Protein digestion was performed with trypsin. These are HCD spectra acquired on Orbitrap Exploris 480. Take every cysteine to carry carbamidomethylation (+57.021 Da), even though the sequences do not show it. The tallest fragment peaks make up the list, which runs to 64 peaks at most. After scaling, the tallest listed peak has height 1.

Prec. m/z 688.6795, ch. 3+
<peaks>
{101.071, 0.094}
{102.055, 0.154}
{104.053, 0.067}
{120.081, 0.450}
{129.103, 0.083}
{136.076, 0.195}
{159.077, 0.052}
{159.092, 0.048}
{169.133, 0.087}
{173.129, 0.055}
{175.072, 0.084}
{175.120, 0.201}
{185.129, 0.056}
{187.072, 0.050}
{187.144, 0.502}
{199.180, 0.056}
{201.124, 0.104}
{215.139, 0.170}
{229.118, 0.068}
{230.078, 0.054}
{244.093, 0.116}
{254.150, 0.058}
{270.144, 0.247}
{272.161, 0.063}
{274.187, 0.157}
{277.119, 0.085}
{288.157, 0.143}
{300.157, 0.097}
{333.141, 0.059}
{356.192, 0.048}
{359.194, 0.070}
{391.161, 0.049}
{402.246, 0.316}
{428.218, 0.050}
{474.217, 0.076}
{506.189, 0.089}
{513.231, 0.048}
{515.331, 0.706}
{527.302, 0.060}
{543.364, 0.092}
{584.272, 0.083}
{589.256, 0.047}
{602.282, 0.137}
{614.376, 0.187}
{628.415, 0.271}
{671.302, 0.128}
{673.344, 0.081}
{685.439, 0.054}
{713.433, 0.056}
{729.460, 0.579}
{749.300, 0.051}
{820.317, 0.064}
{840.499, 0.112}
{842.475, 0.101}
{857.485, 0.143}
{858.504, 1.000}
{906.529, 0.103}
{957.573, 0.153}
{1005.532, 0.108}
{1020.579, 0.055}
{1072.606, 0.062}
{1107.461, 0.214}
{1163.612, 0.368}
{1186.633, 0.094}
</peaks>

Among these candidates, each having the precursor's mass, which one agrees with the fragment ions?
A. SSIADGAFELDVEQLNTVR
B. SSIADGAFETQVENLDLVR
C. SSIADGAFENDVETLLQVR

Answer: C

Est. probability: 99%
Annotation: 175.120 y1; 274.187 y2; 402.246 y3; 515.331 y4; 628.415 y5; 729.460 y6; 858.504 y7; 957.573 y8; 1072.606 y9; 1186.633 y10; 175.072 b2; 288.157 b3; 359.194 b4; 474.217 b5; 602.282 b7; 1107.461 b11; 840.499 y7-H2O; 270.144 b3-H2O; 513.231 b6-H2O; 584.272 b7-H2O; 159.077 int(AD-CO); 173.129 int(SI-CO); 185.129 int(IA); 187.072 int(AD); 187.144 int(TL-CO); 201.124 int(SI); 215.139 int(TL); 229.118 int(VE); 230.078 int(ND); 244.093 int(EN); 254.150 int(SIA-H2O); 272.161 int(SIA); 277.119 int(FE); 300.157 int(IAD); 391.161 int(FEN); 506.189 int(FEND); 101.071 imm Q; 102.055 imm E; 120.081 imm F